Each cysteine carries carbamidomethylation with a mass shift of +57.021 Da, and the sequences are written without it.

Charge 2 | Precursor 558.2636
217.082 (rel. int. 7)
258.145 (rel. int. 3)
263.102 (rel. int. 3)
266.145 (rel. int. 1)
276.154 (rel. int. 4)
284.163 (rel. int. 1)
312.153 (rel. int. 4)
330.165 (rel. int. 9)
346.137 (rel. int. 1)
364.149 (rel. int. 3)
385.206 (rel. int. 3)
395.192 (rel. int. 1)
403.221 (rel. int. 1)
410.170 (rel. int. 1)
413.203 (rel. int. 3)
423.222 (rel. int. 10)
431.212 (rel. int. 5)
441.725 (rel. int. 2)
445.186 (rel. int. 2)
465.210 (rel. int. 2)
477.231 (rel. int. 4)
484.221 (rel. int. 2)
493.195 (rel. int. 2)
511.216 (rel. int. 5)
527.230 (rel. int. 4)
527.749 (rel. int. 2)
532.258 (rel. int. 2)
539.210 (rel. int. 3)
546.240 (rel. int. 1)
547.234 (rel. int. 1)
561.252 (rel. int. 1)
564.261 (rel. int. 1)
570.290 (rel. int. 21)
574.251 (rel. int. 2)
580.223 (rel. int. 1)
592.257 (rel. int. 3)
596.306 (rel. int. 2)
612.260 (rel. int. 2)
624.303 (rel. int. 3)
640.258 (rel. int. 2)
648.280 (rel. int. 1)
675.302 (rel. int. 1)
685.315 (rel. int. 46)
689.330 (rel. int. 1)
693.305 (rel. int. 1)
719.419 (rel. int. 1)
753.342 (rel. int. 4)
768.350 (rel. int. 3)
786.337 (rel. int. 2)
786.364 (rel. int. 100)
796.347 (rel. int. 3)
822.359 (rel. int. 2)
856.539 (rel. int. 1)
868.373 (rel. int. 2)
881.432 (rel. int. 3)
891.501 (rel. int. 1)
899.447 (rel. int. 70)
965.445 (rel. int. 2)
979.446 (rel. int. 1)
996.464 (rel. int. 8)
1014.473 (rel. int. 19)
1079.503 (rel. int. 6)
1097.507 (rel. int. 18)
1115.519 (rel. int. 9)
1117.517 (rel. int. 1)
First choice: TDLTDFFEK
Probability correct: 99%
Close rivals: none
Modified residues: none | Molecular formula: C51H74N10O18 | Theoretical neutral mass: 1114.5183 Da | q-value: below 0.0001 | Source protein: Peptidase M60 domain-containing protein (Amuc_0627, B2UPI7) | Species: Akkermansia muciniphila | Order taken from the database: E8-K9
Peak assignments: 217.082 is b2 | 258.145 is y2-H2O | 263.102 is int(DF) | 276.154 is y2 | 312.153 is b3-H2O | 330.165 is b3 | 346.137 is int(TDF-H2O) | 364.149 is int(TDF) | 410.170 is int(DFF) | 413.203 is b4-H2O | 423.222 is y3 | 431.212 is b4 | 477.231 is int(LTDF) | 511.216 is int(TDFF) | 539.210 is int(DFFE) | 546.240 is b5 | 570.290 is y4 | 675.302 is b6-H2O | 685.315 is y5 | 693.305 is b6 | 768.350 is y6-H2O | 786.364 is y6 | 822.359 is b7-H2O | 881.432 is y7-H2O | 899.447 is y7 | 996.464 is y8-H2O | 1014.473 is y8 | 1115.519 is parent

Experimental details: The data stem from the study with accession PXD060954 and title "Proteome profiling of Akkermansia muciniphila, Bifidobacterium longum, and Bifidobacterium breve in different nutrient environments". Derived from Akkermansia muciniphila ATCC BAA-835. Experimental condition: strain: ATCC BAA-835; treatment: monoculture; medium: BHI base medium; material: cell pellet; time: 24 h. The digesting enzyme was trypsin. Mass spectrometer: timsTOF Pro.